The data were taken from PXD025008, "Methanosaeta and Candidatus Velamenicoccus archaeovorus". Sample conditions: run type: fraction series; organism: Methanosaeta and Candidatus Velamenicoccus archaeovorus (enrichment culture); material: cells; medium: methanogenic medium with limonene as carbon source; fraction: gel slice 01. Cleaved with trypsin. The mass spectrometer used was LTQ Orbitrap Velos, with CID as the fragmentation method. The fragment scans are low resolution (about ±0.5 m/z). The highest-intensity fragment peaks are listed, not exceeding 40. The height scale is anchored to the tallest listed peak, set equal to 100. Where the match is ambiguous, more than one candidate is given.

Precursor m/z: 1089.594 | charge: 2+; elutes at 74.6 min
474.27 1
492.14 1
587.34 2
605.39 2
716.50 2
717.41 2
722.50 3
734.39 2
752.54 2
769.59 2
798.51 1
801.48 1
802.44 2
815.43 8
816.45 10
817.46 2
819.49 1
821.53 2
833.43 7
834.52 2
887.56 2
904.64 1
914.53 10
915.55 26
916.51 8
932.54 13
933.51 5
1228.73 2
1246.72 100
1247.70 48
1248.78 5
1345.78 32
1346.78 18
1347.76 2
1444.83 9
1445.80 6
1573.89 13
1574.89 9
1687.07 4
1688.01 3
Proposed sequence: YNTLIEVVPTNIVASAAGFAK
Confidence: 0.90
Matched intensity: 91% | Bonds covered: 7 of 20 | Measured neutral mass: 2177.173 Da | Order not shown by the fragments: Y1-L4, P9-I12, A14-K21
Fragment matches: 722.50 y(8), 821.53 y(9) +V, 1246.72 y(13), 1345.78 y(14) +V, 1444.83 y(15) +V, 1573.89 y(16) +E, 1687.07 y(17) +I, 605.39 b(5), 734.39 b(6) +E, 833.43 b(7) +V, 932.54 b(8) +V, 1228.73 y(13)-H2O, 474.27 b(4)-H2O, 587.34 b(5)-H2O, 815.43 b(7)-H2O, 816.45 b(7)-NH3, 914.53 b(8)-H2O, 915.55 b(8)-NH3, 817.46 b(7)-NH3 13C, 834.52 b(7) 13C, 933.51 b(8) 13C, 1247.70 y(13) 13C, 1346.78 y(14) 13C, 1445.80 y(15) 13C, 1574.89 y(16) 13C, 1688.01 y(17) 13C